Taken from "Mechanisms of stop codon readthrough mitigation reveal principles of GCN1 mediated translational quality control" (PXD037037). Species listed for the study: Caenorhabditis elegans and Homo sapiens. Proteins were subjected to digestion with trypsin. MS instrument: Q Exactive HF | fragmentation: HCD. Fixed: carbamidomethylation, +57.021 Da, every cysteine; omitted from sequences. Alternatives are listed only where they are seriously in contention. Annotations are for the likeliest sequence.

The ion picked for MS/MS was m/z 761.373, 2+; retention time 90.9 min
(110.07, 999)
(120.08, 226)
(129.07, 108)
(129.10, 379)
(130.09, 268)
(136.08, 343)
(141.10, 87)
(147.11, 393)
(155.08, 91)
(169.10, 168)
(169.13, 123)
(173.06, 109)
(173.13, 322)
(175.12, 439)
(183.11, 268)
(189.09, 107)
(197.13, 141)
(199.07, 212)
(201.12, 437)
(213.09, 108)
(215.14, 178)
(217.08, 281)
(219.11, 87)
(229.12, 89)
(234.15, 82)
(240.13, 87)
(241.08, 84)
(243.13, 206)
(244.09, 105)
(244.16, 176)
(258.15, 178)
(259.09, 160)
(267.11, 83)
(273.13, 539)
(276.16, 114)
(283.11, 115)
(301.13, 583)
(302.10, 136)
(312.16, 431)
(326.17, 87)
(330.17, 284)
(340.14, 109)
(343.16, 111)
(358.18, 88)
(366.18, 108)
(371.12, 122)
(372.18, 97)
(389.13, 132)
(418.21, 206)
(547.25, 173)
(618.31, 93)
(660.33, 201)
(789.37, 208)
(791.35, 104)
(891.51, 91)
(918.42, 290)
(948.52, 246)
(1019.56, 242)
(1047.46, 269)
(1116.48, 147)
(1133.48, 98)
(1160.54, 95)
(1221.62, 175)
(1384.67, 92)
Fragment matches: 147.11 (y1 +K), 276.16 (y2 +E), 618.31 (y5 +NDL), 1221.62 (y10), 1384.67 (y11 +Y), 301.13 (b2 +HY), 791.35 (b6), 129.10 (y1-H2O), 130.09 (y1-NH3), 258.15 (y2-H2O), 1116.48 (b9-NH3), 273.13 (a2), 343.16 (internal-LND), 110.07 (Imm-H), 120.08 (Imm-F), 136.08 (Imm-Y)
Putative peptide: HYTQNFLNDLEK
Estimated confidence: firm
Competing matches: n/a
Modified residues: none
Calculated monoisotopic mass: 1520.7260 Da
Bond coverage: 6 of 11
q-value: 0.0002
Measured neutral mass: 1520.731 Da
Order taken from the database: T3-F6, N8-L10